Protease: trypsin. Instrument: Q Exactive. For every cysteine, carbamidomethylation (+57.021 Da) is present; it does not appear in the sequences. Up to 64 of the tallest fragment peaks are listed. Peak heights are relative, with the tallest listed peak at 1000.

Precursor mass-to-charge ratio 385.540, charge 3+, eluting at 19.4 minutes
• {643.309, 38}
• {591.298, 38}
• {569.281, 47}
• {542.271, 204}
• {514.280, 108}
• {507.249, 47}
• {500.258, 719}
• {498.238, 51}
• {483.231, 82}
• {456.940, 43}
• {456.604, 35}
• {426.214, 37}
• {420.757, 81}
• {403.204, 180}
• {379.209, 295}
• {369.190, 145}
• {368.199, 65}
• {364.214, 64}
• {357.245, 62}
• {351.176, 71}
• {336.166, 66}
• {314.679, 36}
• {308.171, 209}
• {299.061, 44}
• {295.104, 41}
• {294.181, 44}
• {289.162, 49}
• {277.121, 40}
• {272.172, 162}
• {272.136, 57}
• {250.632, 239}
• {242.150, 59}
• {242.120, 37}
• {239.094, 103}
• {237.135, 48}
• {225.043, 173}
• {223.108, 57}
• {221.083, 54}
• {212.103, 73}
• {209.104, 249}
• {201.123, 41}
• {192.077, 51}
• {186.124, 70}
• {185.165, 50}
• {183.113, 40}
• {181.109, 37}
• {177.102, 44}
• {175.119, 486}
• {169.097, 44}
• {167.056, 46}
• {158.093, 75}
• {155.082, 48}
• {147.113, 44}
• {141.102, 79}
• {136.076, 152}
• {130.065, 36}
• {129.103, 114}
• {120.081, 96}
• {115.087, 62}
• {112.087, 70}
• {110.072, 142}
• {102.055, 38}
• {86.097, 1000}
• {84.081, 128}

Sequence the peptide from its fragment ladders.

Since the precursor at m/z 385.540 has charge 3+, its neutral mass is 1153.598 Da.

With water plus a proton (19.018) as the starting point, the y ladder from the C-terminus reads:
y1 175.119: +156.101 = R
y2 289.162: +114.043 = N
y3 403.204: +114.042 = N
y4 500.258: +97.054 = P
Last y ion to whole peptide (MH+): 654.35 = an unassigned stretch

Starting from a proton (1.007), the b series reads from the N-terminus:
b2 209.104: +208.097 = a gap that may be A + H (this step gives no order)
b3 308.171: +99.067 = V
b4 379.209: +71.038 = A
b5 542.271: +163.062 = Y

Joining the ladders at b 542.271 and y 500.258: 113.08 = L/I

What the steps support is [208.097 Da]VAYLPNNR; they leave the rest open. Leu and Ile weigh the same, so both are written L.

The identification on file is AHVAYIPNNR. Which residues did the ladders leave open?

208.097 Da is AH, whose residues add up to 208.096.
Its calculated mass is 1153.599 Da, and the precursor gives 1153.598.

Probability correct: 99%
Fragment ions:
175.119	y(1)
289.162	y(2)
403.204	y(3)
500.258	y(4)
250.632	y(4)^2
209.104	b(2)
308.171	b(3)
379.209	b(4)
542.271	b(5)
158.093	y(1)-17
272.136	y(2)-17
483.231	y(4)-17
242.120	y(4)-17^2
181.109	a(2)
514.280	a(5)
212.103	int. PN
237.135	int. HV
86.097	Imm-L/I
110.072	Imm-H
112.087	Imm-R-17
136.076	Imm-Y